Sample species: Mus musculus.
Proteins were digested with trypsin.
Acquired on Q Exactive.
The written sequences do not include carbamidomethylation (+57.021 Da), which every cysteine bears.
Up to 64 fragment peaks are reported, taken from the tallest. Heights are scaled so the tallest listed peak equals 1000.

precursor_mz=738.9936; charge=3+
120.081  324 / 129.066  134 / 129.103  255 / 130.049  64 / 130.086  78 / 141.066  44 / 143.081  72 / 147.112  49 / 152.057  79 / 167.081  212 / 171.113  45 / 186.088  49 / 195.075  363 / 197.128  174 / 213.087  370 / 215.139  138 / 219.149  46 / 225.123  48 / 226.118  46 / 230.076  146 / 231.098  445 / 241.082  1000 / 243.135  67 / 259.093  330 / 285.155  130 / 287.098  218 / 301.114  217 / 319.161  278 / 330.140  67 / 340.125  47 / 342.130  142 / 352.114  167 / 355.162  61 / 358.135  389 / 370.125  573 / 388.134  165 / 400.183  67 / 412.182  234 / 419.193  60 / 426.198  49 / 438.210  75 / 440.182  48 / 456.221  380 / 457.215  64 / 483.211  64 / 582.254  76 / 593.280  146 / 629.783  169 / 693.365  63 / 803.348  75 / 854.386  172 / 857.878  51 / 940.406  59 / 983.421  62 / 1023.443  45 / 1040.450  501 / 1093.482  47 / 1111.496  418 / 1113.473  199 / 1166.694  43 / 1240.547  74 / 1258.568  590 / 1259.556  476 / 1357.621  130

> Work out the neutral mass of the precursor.
Evaluating 3 × (m/z − 1.00728) gives 2213.959 Da.

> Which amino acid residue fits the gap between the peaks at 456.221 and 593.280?
The gap amounts to 137.059; the matching residue is histidine (H) at residue mass 137.059.

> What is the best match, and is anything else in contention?
1. EEELGDNAVFAGENFHHGDK [confident, 99%]

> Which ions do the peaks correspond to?
147.112 = y1 | 319.161 = y3 | 456.221 = y4 | 593.280 = y5 | 854.386 = y7 | 983.421 = y8 | 1040.450 = y9 | 1111.496 = y10 | 1258.568 = y11 | 629.783 = y11^2 | 1357.621 = y12 | 857.878 = y16^2 | 259.093 = b2 | 388.134 = b3 | 129.103 = y1-H2O | 130.086 = y1-NH3 | 438.210 = y4-H2O | 419.193 = y7-NH3^2 | 1023.443 = y9-NH3 | 1093.482 = y10-H2O | 1240.547 = y11-H2O | 241.082 = b2-H2O | 370.125 = b3-H2O | 483.211 = b4-H2O | 940.406 = b9-NH3 | 231.098 = a2 | 129.066 = internal AG | 171.113 = internal LG | 186.088 = internal NA | 215.139 = internal EL-CO | 225.123 = internal EL-H2O | 230.076 = internal DN | 243.135 = internal EL | 285.155 = internal NAV | 287.098 = internal GDN | 301.114 = internal DNA | 358.135 = internal GDNA | 400.183 = internal LGDN | 120.081 = immonium F

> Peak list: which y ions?
y1, y3, y4, y5, y7, y8, y9, y10, y11, y12 and y16.

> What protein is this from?
Enolase 1 (ENO1, P00924, Saccharomyces cerevisiae), residues 417 to 436.

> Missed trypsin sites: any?
The peptide contains none.

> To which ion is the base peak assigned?
The peak at m/z 241.082 is assigned to b2-H2O, which represents the first 2 residues (EE), charge 1+ after loss of water.